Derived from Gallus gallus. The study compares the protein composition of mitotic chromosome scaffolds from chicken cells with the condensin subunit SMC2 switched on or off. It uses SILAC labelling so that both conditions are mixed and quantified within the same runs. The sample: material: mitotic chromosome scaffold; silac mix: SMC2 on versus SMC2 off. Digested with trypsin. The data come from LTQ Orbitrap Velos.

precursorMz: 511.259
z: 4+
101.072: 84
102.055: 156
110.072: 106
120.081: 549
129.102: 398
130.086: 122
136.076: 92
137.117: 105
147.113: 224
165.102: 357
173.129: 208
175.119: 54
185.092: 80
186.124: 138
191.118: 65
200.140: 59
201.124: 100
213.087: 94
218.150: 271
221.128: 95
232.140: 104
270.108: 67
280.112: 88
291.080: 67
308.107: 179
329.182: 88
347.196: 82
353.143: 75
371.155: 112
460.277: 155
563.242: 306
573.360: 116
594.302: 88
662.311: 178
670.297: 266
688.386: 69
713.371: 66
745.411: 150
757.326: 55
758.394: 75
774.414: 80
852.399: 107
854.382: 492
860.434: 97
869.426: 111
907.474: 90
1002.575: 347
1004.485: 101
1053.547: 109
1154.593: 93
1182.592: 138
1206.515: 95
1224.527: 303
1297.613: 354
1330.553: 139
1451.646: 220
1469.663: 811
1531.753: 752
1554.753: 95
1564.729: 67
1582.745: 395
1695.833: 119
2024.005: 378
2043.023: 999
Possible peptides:
- RPREEKEQEDGDLLEAK | 99%
PTMs: none; Elemental formula: C84H140N26O33; Calculated monoisotopic mass: 2041.0076 Da; Bonds covered: 9 of 16; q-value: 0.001; Species: Gallus gallus; Residues the ladder does not order: R1-Q8
Matched peaks: 147.113: y1; 218.150: y2; 347.196: y3; 460.277: y4; 573.360: y5; 688.386: y6; 745.411: y7; 860.434: y8; 1053.547: b8; 1182.592: b9; 1297.613: b10; 1469.663: b12; 1582.745: b13; 1695.833: b14; 129.102: y1-H2O; 130.086: y1-NH3; 200.140: y2-H2O; 201.124: y2-NH3; 329.182: y3-H2O; 907.474: b7-H2O; 1451.646: b12-H2O; 1564.729: b13-H2O; 1154.593: a9; 1554.753: a13; 101.072: imm(Q); 102.055: imm(E)